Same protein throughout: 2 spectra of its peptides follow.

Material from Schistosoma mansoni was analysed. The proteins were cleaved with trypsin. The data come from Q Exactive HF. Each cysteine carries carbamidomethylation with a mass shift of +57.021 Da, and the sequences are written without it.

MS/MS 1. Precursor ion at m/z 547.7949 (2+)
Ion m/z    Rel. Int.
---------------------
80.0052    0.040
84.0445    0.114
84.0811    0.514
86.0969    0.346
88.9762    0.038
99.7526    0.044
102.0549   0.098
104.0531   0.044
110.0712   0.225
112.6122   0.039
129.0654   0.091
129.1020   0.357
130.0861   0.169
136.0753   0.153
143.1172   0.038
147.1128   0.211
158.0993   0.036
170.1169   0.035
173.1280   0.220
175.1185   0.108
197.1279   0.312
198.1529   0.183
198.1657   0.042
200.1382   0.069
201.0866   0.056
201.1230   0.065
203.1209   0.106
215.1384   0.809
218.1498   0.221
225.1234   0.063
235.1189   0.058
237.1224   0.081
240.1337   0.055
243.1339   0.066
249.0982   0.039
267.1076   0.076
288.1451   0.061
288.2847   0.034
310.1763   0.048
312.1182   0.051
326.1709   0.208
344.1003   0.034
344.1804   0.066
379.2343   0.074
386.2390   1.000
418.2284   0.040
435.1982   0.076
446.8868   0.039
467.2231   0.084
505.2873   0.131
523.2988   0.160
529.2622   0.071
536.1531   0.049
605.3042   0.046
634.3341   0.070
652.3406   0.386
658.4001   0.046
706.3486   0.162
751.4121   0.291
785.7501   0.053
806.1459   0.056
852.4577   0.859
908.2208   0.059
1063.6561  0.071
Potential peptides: {"EITVEHPAAK": "99%"}
Annotation:
- 386.2390: y4
- 852.4577: y8
- 215.1384: a2
- 84.0811: K-NH3 immonium
- 652.3406: y6
- 129.1020: y1-H2O
- 86.0969: L/I immonium
- 751.4121: y7
- 110.0712: H immonium
- 218.1498: y2
- 147.1128: y1
- 326.1709: b3-H2O
- 130.0861: y1-NH3
- 523.2988: y5
- 84.0445: E-H2O immonium
- 102.0549: a1
- 467.2231: int. TVEH
- 267.1076: int. EH
- 435.1982: int. EHPA
- 634.3341: y6-H2O
- 200.1382: y2-H2O
- 344.1804: b3
- 243.1339: b2
- 201.1230: y2-NH3
- 225.1234: b2-H2O
- 235.1189: int. HP
- 240.1337: int. PAA
- 249.0982: int. EH-H2O

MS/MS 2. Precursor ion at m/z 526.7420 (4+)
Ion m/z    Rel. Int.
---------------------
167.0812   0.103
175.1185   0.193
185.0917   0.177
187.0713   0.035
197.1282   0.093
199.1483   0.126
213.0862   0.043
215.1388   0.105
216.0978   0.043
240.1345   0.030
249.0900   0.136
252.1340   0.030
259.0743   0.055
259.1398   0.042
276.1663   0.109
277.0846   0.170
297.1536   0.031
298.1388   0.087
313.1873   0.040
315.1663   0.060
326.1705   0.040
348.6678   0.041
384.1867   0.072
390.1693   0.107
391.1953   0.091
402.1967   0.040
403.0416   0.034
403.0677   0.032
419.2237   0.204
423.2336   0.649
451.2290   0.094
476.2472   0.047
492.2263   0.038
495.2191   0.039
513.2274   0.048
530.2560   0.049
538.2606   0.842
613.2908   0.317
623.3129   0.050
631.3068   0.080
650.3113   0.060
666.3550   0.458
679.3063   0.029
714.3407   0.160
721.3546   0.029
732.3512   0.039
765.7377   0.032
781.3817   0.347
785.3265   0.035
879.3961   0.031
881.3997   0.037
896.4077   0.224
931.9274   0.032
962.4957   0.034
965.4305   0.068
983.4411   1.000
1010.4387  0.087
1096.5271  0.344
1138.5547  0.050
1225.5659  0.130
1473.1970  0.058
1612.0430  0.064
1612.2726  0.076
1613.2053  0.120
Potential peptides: {"KGESQTTM(+15.99)ELSDDKDFTR": "99%"}
Annotation:
- 983.4411: y8
- 538.2606: y4
- 423.2336: y3
- 666.3550: y5
- 781.3817: y6
- 1096.5271: y9
- 613.2908: y10++
- 896.4077: y7
- 175.1185: y1
- 277.0846: int. M(+15.99)E
- 714.3407: b7-H2O
- 249.0900: int. TM(+15.99)
- 1225.5659: y10
- 276.1663: y2
- 390.1693: int. M(+15.99)EL
- 391.1953: y6++
- 298.1388: b3-NH3
- 631.3068: b6
- 384.1867: b4-H2O
- 965.4305: b17++
- 315.1663: b3
- 259.0743: int. M(+15.99)E-H2O
- 530.2560: b5
- 513.2274: b5-NH3
- 216.0978: int. SQ
- 259.1398: y2-NH3
- 402.1967: b4
- 732.3512: b7
- 492.2263: y8++
- 187.0713: int. GE
- 297.1536: b3-H2O

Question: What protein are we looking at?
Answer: T-complex protein 1 subunit gamma (A0A3Q0KEY1).

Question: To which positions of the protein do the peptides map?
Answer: EITVEHPAAK (69-78), KGESQTTMELSDDKDFTR (253-270).

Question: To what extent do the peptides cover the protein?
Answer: Residues covered: 28; residues in the protein: 548; coverage: 5%.